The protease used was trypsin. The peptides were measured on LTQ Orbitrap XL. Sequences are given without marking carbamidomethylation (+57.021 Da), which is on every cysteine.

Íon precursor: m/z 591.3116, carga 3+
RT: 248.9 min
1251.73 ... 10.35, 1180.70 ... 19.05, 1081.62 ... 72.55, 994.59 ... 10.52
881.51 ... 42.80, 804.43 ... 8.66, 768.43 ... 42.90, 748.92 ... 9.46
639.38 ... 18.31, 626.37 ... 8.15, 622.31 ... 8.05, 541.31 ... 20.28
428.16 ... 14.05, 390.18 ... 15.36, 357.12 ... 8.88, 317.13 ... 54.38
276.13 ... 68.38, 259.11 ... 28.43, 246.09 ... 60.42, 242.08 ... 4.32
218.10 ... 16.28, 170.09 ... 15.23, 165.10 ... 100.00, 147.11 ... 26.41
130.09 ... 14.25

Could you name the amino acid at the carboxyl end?
It is lysine (K).

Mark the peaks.
y1-NH3 130.09, y1 147.11, int NM-CO 218.10, int NM 246.09, b2-NH3 259.11, b2 276.13, int NMA 317.13, b3 390.18, y9²⁺ 541.31, y11²⁺ 626.37, y5 639.38, y13²⁺ 748.92, y6 768.43, y7 881.51, y8 994.59, y9 1081.62, y10 1180.70, y11 1251.73

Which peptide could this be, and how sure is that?
  FQNMAVSLIEHELIK (0.90)